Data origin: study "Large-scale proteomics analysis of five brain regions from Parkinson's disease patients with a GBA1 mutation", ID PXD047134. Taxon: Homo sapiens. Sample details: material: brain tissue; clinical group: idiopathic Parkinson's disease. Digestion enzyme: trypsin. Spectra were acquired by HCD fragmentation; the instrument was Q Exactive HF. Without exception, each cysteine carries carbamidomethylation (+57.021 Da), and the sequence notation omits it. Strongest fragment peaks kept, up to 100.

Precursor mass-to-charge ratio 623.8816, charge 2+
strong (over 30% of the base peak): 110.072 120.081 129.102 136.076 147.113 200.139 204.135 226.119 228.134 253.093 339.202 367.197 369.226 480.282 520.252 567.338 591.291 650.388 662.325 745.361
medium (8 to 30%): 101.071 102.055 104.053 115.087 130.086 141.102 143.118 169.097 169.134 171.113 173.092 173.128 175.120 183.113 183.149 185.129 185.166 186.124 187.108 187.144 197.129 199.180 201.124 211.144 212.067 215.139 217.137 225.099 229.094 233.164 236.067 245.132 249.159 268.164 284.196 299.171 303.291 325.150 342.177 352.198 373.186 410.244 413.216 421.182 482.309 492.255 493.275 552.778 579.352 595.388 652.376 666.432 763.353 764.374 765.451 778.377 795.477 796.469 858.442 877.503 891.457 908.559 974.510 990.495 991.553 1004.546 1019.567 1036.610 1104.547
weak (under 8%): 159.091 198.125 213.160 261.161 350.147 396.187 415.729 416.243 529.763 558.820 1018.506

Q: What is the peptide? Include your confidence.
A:
  LPQLEALLPPR, probability 99%

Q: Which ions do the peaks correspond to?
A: {"101.071": "imm(Q)", "102.055": "imm(E)", "175.120": "y1", "183.149": "a2", "211.144": "b2", "339.202": "b3", "352.198": "y3-NH3", "369.226": "y3", "482.309": "y4", "558.820": "y10-NH3++", "567.338": "y10++", "595.388": "y5", "652.376": "b6", "666.432": "y6", "765.451": "b7", "795.477": "y7", "908.559": "y8", "1036.610": "y9"}
Another precursor seems to contribute: DHPAVAATLNNLAVLYGK, charge 3, m/z 623.01; its peaks: y1 147.113, y2 204.135, b2 253.093, b3 350.147, y3 367.197, b4 421.182, y4 480.282, b5 520.252, y5 579.352, b6 591.291, y6 650.388, b7 662.325, y9 991.553, b11 1104.547